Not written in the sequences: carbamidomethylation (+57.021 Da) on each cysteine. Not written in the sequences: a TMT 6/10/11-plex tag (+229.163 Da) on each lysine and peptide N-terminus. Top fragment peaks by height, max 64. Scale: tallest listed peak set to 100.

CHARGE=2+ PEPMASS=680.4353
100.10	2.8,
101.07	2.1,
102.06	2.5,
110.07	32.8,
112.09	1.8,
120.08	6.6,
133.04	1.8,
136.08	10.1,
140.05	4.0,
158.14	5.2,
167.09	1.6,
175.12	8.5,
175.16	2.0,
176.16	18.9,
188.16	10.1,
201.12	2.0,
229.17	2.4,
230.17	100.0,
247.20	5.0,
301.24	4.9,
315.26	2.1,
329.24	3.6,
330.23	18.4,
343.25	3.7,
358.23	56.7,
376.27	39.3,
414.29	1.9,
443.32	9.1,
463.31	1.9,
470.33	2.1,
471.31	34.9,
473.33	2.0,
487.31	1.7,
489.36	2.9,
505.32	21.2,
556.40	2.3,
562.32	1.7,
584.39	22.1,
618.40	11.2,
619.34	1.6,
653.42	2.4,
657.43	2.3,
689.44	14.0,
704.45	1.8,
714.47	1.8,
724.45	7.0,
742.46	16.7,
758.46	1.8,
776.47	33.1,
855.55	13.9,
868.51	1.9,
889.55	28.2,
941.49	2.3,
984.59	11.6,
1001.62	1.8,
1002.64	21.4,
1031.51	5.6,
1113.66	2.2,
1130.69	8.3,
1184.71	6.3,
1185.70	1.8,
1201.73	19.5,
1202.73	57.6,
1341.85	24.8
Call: QILSAIEK (prob. 99%)
Modified residues: only the fixed ones
Molecular formula: C56[13C]8H112N12[15N]2O17
Explained intensity: 63%
Protein match: G-protein coupled receptors family 1 profile domain-containing protein (NEMVEDRAFT_v1g244471, A7SDA7)
Position in protein: 584-591
Stretches of unproven order: none
Annotation:
- 230.17: tag ion
- 358.23: b1
- 376.27: y1
- 471.31: b2
- 776.47: y5
- 889.55: y6
- 584.39: b3
- 1002.64: y7
- 505.32: y2
- 330.23: a1
- 742.46: b5
- 689.44: y4
- 855.55: b6
- 984.59: b7
- 618.40: y3
- 443.32: a2
- 724.45: b5-H2O
- 102.06: E immonium
- 653.42: b4-H2O
- 556.40: a3
- 101.07: Q immonium
- 201.12: int LS
- 714.47: a5
- 758.46: y5-H2O
- 487.31: y2-H2O

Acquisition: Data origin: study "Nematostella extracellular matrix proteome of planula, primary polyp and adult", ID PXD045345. The sample analysed here came from Nematostella vectensis. Sample details: material: decellularized mesoglea (extracellular matrix). For digestion, trypsin was used. The peptides were measured on Q Exactive.